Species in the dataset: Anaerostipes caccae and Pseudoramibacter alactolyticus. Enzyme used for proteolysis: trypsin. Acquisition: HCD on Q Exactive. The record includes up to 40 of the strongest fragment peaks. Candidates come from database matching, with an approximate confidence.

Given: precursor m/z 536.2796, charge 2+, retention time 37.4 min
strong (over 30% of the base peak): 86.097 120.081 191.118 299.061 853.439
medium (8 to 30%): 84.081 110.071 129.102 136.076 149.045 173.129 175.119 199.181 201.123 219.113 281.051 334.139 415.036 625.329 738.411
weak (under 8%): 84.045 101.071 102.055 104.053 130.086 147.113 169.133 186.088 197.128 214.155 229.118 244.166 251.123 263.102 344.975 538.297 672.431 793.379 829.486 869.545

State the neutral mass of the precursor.
1070.545 Da [(m/z − 1.00728) × 2].

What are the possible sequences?
* AFDISYLSR | near certain

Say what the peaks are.
86.097 -> imm. L/I, 120.081 -> imm. F, 136.076 -> imm. Y, 173.129 -> IS-CO internal, 175.119 -> y_1, 191.118 -> a_2, 201.123 -> IS internal, 219.113 -> b_2, 229.118 -> DI internal, 263.102 -> FD internal, 334.139 -> b_3, 538.297 -> y_4, 625.329 -> y_5, 738.411 -> y_6, 853.439 -> y_7

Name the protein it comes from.
Proline--tRNA ligase (proS, E6MHS6, Pseudoramibacter alactolyticus), residues 244 to 252.

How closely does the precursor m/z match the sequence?
The calculated m/z is 536.2771, so the error is +4.6 ppm.

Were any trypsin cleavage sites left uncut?
There are none.